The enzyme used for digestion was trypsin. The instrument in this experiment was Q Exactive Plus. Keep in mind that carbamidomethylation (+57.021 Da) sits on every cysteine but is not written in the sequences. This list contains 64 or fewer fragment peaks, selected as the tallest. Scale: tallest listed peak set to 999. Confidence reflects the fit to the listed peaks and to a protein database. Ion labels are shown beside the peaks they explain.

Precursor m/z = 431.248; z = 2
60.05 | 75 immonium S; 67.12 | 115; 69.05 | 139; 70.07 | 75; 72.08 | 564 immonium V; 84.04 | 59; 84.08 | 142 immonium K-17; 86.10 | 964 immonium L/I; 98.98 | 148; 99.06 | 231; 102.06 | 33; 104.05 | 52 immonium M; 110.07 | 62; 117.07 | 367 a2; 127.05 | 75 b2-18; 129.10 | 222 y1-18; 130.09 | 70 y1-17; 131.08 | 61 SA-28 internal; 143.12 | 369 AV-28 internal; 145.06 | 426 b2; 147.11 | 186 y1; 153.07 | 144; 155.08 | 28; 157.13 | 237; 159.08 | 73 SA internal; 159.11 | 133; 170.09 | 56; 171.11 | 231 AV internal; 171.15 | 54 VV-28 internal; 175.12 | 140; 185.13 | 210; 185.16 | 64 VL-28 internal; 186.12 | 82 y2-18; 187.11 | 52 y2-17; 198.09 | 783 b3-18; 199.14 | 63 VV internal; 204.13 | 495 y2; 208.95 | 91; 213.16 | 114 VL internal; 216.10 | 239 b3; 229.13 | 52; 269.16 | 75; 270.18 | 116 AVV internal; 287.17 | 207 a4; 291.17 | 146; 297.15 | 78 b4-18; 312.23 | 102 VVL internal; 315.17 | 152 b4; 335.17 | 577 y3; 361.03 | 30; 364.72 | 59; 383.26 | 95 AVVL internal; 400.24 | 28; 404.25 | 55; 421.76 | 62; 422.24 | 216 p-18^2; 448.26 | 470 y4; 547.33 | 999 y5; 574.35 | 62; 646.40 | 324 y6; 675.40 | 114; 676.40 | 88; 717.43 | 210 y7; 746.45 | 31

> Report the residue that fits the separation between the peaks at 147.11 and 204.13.
The residue mass of glycine (G) is 57.02, which matches the gap of 57.02.

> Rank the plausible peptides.
1. GSAVVLMGK - 99%

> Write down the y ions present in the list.
y1, y2, y3, y4, y5, y6 and y7.

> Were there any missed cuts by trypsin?
No, none.

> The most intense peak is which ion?
m/z 547.33 corresponds to y5, i.e. the last 5 residues (VLMGK), charge 1+.

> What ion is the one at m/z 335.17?
The ion observed at m/z 335.17 is y3. It represents the last 3 residues (MGK), charge 1+.